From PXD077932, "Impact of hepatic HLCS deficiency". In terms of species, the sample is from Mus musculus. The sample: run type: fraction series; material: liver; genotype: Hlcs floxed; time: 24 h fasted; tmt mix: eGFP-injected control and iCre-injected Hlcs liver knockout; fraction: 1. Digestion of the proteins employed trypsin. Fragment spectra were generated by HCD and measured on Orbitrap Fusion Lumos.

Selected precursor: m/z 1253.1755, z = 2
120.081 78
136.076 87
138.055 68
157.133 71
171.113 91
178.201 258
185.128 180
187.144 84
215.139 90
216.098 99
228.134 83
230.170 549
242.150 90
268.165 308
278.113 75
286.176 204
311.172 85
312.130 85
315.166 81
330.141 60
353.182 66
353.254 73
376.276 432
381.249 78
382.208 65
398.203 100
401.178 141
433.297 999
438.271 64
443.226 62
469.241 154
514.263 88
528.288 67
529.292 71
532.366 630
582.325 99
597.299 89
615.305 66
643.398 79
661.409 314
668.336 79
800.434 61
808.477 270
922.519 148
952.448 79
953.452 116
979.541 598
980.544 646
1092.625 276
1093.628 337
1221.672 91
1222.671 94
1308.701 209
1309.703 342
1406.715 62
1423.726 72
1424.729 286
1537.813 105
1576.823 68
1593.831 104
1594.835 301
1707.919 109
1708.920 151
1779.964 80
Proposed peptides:
1. LATLGGSQALGLDSEIGNFEVGK[+229.1629]	99%
Mods: a TMT 6/10/11-plex tag on K23 | Chemical formula: C107[13C]4H182N27[15N]O37 | Error: +1.6 ppm | Cleavages seen: 14 of 22 | Neutral mass: 2504.336 Da
Explained peaks:
120.081 78 imm(F)
136.076 87 n/a
138.055 68 n/a
157.133 71 a2
171.113 91 LG internal
178.201 258 n/a
185.128 180 b2
187.144 84 TL-CO internal
215.139 90 TL internal
216.098 99 SQ internal
228.134 83 LGG internal
230.170 549 whole tag
242.150 90 ALG internal
268.165 308 b3-H2O
278.113 75 n/a
286.176 204 b3
311.172 85 n/a
312.130 85 n/a
315.166 81 LGGS internal
330.141 60 GGSQ internal
353.182 66 n/a
353.254 73 n/a
376.276 432 y1
381.249 78 b4-H2O
382.208 65 n/a
398.203 100 n/a
401.178 141 n/a
433.297 999 y2
438.271 64 b5-H2O
443.226 62 n/a
469.241 154 n/a
514.263 88 n/a
528.288 67 n/a
529.292 71 n/a
532.366 630 y3
582.325 99 b7-H2O
597.299 89 n/a
615.305 66 n/a
643.398 79 y4-H2O
661.409 314 y4
668.336 79 n/a
800.434 61 n/a
808.477 270 y5
922.519 148 y6
952.448 79 n/a
953.452 116 n/a
979.541 598 y7
980.544 646 y7 isotope
1092.625 276 y8
1093.628 337 y8 isotope
1221.672 91 y9
1222.671 94 y9 isotope
1308.701 209 y10
1309.703 342 n/a
1406.715 62 n/a
1423.726 72 y11
1424.729 286 n/a
1537.813 105 n/a
1576.823 68 n/a
1593.831 104 y13
1594.835 301 n/a
1707.919 109 n/a
1708.920 151 n/a
1779.964 80 n/a